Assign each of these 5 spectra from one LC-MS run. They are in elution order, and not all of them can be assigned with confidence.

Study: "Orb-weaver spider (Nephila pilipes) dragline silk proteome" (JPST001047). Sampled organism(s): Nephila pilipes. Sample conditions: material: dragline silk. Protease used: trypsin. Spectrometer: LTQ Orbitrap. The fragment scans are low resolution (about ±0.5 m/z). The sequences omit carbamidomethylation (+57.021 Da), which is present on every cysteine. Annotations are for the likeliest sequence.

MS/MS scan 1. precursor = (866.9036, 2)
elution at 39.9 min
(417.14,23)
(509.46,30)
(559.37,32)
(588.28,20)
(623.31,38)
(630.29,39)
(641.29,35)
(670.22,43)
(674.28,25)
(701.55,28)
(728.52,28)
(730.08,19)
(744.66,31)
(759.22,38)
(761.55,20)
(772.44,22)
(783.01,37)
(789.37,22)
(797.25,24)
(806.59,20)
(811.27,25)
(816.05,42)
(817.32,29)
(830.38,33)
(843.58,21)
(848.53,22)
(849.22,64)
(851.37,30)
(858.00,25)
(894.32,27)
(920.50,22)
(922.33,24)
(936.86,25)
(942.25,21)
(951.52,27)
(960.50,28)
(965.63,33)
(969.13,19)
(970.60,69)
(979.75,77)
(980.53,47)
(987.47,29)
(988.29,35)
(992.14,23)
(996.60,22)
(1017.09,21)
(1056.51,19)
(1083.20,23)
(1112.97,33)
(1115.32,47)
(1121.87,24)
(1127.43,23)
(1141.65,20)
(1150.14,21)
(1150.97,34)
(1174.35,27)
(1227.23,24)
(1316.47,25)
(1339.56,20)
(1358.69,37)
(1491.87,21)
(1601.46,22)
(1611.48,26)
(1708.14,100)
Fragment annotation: 417.14 -> y5; 559.37 -> y7; 630.29 -> y8; 701.55 -> y9; 772.44 -> y10; 843.58 -> y11; 987.47 -> y13; 1115.32 -> y15; 1358.69 -> y18; 761.55 -> y19^2; 1174.35 -> b15; 1316.47 -> b17; 858.00 -> p-18^2
Sequence: GPGYGGEGASGAAAAAAGAGGR (confidence 0.90)
Bond coverage: 10 of 21; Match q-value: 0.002; Neutral mass: 1731.793 Da; Order taken from the database: G1-G3, G5-E7, G8-A9, S10-G11, G18-R22

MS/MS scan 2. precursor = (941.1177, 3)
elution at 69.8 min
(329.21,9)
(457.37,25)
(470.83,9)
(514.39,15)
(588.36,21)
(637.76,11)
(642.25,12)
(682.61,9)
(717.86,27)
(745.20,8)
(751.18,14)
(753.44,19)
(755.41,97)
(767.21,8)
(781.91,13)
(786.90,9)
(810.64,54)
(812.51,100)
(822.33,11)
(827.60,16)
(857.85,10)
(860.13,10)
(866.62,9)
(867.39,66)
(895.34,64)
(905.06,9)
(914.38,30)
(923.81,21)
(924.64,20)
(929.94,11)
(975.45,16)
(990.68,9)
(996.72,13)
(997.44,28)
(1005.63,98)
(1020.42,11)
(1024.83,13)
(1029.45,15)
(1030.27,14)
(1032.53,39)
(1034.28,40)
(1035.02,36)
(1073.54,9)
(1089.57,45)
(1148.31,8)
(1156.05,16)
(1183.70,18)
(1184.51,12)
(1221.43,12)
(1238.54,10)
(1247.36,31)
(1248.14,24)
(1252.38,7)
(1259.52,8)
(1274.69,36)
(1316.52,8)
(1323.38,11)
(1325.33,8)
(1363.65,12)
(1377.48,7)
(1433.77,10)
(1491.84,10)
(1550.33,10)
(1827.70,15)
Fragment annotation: 329.21 -> y3; 457.37 -> y4; 642.25 -> y6; 755.41 -> y7; 812.51 -> y8; 975.45 -> y9; 1032.53 -> y10; 1089.57 -> y11; 1259.52 -> y13; 1316.52 -> y14; 1363.65 -> b18; 682.61 -> b18^2; 717.86 -> b19^2; 753.44 -> b20^2; 781.91 -> b21^2; 810.64 -> b22^2; 867.39 -> b23^2; 895.34 -> b24^2; 1005.63 -> b26^2; 1034.28 -> b27^2; 1247.36 -> b31^2; 1325.33 -> y32-18^2; 637.76 -> b17-18^2; 745.20 -> b20-17^2; 996.72 -> b26-18^2
Sequence: GPGQQGPGGSGGAAAAAAAAGGLGGYGP(+15.99)GQQGPR (confidence 0.40); or other (confidence 0.60)
Neutral mass: 2820.331 Da

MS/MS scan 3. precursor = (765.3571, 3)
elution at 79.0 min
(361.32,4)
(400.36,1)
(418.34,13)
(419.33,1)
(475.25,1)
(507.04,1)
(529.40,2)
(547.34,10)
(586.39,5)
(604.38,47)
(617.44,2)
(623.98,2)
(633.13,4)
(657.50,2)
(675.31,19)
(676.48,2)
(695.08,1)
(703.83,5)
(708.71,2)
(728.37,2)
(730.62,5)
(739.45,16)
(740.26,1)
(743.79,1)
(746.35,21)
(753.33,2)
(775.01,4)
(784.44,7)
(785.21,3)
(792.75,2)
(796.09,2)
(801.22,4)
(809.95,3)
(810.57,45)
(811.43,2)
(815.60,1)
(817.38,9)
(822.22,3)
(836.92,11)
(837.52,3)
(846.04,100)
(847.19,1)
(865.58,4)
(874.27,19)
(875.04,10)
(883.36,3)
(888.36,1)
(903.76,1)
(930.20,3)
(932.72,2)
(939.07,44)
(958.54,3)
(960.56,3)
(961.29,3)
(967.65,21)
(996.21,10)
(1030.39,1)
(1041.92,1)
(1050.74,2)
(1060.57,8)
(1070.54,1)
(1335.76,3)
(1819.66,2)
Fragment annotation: 361.32 -> y3; 418.34 -> y4; 547.34 -> y5; 604.38 -> y6; 675.31 -> y7; 746.35 -> y8; 817.38 -> y9; 865.58 -> b9; 633.13 -> b14^2; 1335.76 -> b15; 703.83 -> b16^2; 739.45 -> b17^2; 775.01 -> b18^2; 810.57 -> b19^2; 846.04 -> b20^2; 939.07 -> b22^2; 967.65 -> b23^2; 996.21 -> b24^2; 529.40 -> y5-18; 657.50 -> y7-18; 728.37 -> y8-18; 623.98 -> b14-18^2; 730.62 -> b17-18^2; 836.92 -> b20-18^2; 930.20 -> b22-18^2; 958.54 -> b23-18^2; 874.27 -> b21^2 or y21-17^2; 1060.57 -> b25^2 or y25-18^2; 419.33 -> y4+i; 676.48 -> y7+i
Sequence: RGP(+15.99)GFGGYGPGSSAAAAAAAGEGGER (confidence 0.65); or other (confidence 0.35)
Neutral mass: 2293.049 Da

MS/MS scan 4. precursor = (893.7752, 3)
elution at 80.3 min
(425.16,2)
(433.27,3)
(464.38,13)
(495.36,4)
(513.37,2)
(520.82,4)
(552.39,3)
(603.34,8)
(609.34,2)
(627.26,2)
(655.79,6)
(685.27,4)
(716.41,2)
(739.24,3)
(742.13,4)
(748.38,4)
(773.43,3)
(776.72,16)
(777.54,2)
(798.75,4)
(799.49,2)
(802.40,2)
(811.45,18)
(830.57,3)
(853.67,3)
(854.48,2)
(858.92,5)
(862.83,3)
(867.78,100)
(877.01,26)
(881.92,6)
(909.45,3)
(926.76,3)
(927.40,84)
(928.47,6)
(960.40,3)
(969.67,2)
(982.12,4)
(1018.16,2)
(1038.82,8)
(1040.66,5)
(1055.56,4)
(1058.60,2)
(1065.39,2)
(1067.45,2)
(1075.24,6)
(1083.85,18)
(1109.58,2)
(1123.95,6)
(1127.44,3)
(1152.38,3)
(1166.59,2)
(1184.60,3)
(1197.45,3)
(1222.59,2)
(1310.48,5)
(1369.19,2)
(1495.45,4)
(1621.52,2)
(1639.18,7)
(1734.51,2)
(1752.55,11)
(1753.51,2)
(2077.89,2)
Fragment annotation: 433.27 -> y5; 603.34 -> y7; 716.41 -> y8; 773.43 -> y9; 830.57 -> y10; 927.40 -> y11; 464.38 -> y11^2; 1040.66 -> y12; 520.82 -> y12^2; 1127.44 -> y13; 1184.60 -> y14; 685.27 -> y17^2; 798.75 -> y19^2; 969.67 -> y24^2; 1083.85 -> y27^2; 513.37 -> b8; 627.26 -> b10; 1197.45 -> b17; 1310.48 -> b18; 655.79 -> b18^2; 748.38 -> b21^2; 776.72 -> b22^2; 1752.55 -> b24; 877.01 -> b24^2; 1038.82 -> b28^2; 1123.95 -> b30^2; 909.45 -> y11-18; 1166.59 -> y14-18; 1018.16 -> y25-18^2; 609.34 -> b10-18; 811.45 -> b23-18^2; 867.78 -> b24-18^2; 1058.60 -> b29-18^2; 928.47 -> y11+i; 1753.51 -> b24+i
Sequence: GGGGGGGIGGN(+0.98)GGGGINLGGAGSLPGGLGLGDGGK (confidence 0.85); or GGGGGGGIGGNGGGGIN(+0.98)LGGAGSLPGGLGLGDGGK (confidence 0.15)
The peaks do not settle the modification site.
Bond coverage: 15 of 34; Neutral mass: 2678.304 Da; Order taken from the database: G1-I8, G12-I16, G19-A21, G29-L30, G31-K35

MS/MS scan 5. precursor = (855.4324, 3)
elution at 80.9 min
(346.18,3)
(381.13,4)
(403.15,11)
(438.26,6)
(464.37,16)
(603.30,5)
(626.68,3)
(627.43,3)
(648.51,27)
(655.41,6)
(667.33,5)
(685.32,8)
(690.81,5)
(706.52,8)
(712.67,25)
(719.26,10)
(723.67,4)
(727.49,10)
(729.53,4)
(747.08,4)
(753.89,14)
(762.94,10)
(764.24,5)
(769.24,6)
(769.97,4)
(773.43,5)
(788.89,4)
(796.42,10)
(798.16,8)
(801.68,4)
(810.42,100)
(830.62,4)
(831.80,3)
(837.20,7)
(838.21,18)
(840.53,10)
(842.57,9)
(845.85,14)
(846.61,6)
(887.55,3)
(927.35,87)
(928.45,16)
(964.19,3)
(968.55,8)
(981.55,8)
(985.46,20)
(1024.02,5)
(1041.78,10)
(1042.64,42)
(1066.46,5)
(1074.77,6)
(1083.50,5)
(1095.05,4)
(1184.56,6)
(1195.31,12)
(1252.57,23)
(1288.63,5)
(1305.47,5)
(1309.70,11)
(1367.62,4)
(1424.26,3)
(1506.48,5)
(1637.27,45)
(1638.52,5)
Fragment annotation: 603.30 -> y7; 773.43 -> y9; 927.35 -> y11; 464.37 -> y11^2; 1184.56 -> y14; 685.32 -> y17^2; 1083.50 -> y27^2; 798.16 -> b12; 1195.31 -> b16; 1252.57 -> b17; 626.68 -> b17^2; 1309.70 -> b18; 655.41 -> b18^2; 690.81 -> b19^2; 719.26 -> b20^2; 762.94 -> b21^2; 981.55 -> b26^2; 1066.46 -> b28^2; 1095.05 -> b29^2; 381.13 -> b6-18; 837.20 -> b13-18; 838.21 -> b13-17; 753.89 -> b21-18^2; 810.42 -> b22-18^2; 887.55 -> b24-18^2; 928.45 -> y11+i
Sequence: GGGGGIGGNGGGGINLGGAGSLPGGLGLGDGGK (confidence 0.90)
Bond coverage: 13 of 32; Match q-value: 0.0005; Neutral mass: 2563.275 Da; Order taken from the database: G1-I6, G7-G12, G13-L16, P23-G24, G25-L26, G27-L28, D30-K33